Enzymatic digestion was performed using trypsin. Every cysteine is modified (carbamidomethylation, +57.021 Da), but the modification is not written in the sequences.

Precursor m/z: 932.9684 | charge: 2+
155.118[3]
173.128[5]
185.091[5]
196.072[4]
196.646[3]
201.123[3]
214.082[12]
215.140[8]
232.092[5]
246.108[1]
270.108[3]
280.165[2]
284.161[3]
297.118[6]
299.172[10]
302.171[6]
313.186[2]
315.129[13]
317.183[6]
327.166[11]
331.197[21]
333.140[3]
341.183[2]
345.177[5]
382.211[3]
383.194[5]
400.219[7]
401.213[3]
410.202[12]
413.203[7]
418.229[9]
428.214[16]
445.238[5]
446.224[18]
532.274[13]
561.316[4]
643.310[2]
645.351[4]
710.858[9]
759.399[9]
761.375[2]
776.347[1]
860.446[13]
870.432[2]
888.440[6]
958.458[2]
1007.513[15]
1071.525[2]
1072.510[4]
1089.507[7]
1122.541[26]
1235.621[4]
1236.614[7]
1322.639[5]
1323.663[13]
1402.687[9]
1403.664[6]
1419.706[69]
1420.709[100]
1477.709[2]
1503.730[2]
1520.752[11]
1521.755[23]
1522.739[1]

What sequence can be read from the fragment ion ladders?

The precursor at m/z 932.9684 with charge 2+ has a neutral mass of 1863.922 Da.

From the C-terminus, the y series, with water plus one proton (19.018) as its origin:
y(n) 331.197: +312.179 = residues not identified by this step
y(n) 445.238: +114.041 = N
y(n) 532.274: +87.036 = S
y(n) 645.351: +113.077 = L/I
y(n) 759.399: +114.048 = N
y(n) 860.446: +101.047 = T
y(n) 1007.513: +147.067 = F
y(n) 1122.541: +115.028 = D
y(n) 1235.621: +113.080 = L/I
y(n) 1322.639: +87.018 = S
y(n) 1419.706: +97.067 = P
y(n) 1520.752: +101.046 = T
Last y ion to whole peptide (MH+): 344.18 = residues not identified by this step

b series (read from the N-terminus; start 1.007, a proton):
b(n) 232.092: +231.085 = a gap, perhaps A + C(+57.02)
b(n) 345.177: +113.085 = L/I
b(n) 446.224: +101.047 = T
b(n) 1420.709: +974.485 = residues not identified by this step

These singly charged ions give only part of the sequence: <231.085>LTPSLDFTNLSN<312.179>. Read L as L or I.

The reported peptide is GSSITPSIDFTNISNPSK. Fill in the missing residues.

The gap of 231.085 is GSS, calculated 231.086.
The gap of 312.179 is PSK, calculated 312.180.
The peptide's calculated mass is 1863.921 Da.

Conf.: confident, 99%
Marked peaks: y3 +PSK = 331.20, y4 +N = 445.24, y5 +S = 532.27, y6 +I = 645.35, y7 +N = 759.40, y8 +T = 860.45, y9 +F = 1007.51, y10 +D = 1122.54, y11 +I = 1235.62, y12 +S = 1322.64, y13 +P = 1419.71, y14 +T = 1520.75, b3 +GSS = 232.09, b4 +I = 345.18, b5 +T = 446.22, b14 = 1420.71, y3-H2O = 313.19, y14-NH3 = 1503.73, b3-H2O = 214.08, b4-H2O = 327.17, b5-H2O = 428.21, b14-H2O = 1402.69, b14-NH3 = 1403.66, a4 = 317.18, a5 = 418.23, SI-CO internal = 173.13, PS internal = 185.09, SI internal = 201.12, IT internal = 215.14, SIT-H2O internal = 284.16, SIT internal = 302.17, PSID internal = 413.20